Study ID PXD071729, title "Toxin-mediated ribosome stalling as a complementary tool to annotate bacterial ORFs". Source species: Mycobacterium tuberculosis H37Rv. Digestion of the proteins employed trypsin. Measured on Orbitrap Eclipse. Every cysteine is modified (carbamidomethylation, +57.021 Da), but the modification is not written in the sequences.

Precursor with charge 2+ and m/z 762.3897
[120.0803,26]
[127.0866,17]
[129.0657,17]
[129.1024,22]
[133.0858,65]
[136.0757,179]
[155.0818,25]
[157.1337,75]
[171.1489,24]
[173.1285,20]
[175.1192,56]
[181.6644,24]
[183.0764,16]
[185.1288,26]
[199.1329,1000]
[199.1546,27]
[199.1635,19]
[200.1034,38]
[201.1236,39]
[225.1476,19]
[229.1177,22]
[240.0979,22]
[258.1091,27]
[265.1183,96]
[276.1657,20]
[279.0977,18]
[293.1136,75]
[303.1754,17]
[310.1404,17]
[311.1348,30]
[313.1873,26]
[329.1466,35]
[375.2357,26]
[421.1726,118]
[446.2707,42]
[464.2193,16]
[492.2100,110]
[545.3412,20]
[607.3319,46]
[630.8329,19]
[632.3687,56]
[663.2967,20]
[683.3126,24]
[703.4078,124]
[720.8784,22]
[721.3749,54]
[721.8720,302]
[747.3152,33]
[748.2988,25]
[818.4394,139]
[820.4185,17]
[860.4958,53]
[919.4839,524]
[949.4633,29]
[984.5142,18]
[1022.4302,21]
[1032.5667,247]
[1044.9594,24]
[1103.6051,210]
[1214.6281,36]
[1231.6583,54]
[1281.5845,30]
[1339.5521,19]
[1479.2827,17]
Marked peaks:
y1+ +R	175.1192
y2+ +T	276.1657
y3+ +V	375.2357
y4+ +A	446.2707
y5+ +V	545.3412
y6+ +S	632.3687
y7+ +A	703.4078
y8+ +D	818.4394
y9+ +T	919.4839
y10+ +I	1032.5667
y11+ +A	1103.6051
y12+ +Q	1231.6583
b2+ +YE	293.1136
b3+ +Q	421.1726
b4+ +A	492.2100
y12-NH3+	1214.6281
y12-H2O++	607.3319
a2+	265.1183
internal AI-CO	157.1337
internal VT-CO	173.1285
internal AI	185.1288
internal QA	200.1034
internal VT	201.1236
internal EQ-H2O	240.0979
internal EQ	258.1091
internal EQA-H2O	311.1348
internal QAI	313.1873
internal EQA	329.1466
immonium Y	136.0757
Putative peptide: YEQAITDASVAVTR
Assignment confidence: near certain
Mods: none; Precursor error: +1.4 ppm; Bonds covered: 12 of 13; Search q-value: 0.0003; Protein match: Possible conserved membrane protein (Rv0412c, P96258); Protein positions: 110-123; Species: Mycobacterium tuberculosis